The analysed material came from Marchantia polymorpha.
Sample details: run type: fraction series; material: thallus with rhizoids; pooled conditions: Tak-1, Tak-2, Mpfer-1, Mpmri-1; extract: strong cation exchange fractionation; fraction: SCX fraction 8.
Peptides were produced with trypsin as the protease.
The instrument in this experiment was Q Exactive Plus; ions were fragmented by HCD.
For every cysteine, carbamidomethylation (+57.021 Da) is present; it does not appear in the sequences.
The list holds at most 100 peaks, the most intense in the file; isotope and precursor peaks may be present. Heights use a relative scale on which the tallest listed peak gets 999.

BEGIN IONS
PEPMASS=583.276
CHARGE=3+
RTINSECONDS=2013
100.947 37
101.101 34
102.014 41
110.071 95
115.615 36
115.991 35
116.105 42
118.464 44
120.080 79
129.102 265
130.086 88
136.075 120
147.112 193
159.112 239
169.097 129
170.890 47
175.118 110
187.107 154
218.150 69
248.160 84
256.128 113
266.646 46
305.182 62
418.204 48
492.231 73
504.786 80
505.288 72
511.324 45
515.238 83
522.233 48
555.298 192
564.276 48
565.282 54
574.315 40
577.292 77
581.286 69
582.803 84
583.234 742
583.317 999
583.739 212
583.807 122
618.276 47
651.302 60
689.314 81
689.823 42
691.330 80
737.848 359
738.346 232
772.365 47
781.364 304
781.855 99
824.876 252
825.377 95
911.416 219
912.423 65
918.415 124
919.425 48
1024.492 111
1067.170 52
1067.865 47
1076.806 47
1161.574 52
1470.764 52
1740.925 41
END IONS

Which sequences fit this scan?
VSSPSEHLGYNSNASAK, strong, 90%

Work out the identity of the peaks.
110.071 [immonium H] | 129.102 [y1-H2O] | 130.086 [y1-NH3] | 136.075 [immonium Y] | 147.112 [y1] | 159.112 [a2] | 169.097 [b2-H2O] | 187.107 [b2] | 218.150 [y2] | 256.128 [b3-H2O] | 305.182 [y3] | 492.231 [y14³⁺] | 564.276 [int PSEHL] | 577.292 [y6] | 581.286 [y11²⁺] | 689.314 [y13²⁺] | 691.330 [y7] | 737.848 [y14²⁺] | 738.346 [y14²⁺ isotope] | 772.365 [y15-H2O²⁺] | 781.364 [y15²⁺] | 824.876 [y16²⁺] | 825.377 [y16²⁺ isotope] | 911.416 [y9] | 912.423 [y9 isotope] | 1024.492 [y10] | 1161.574 [y11]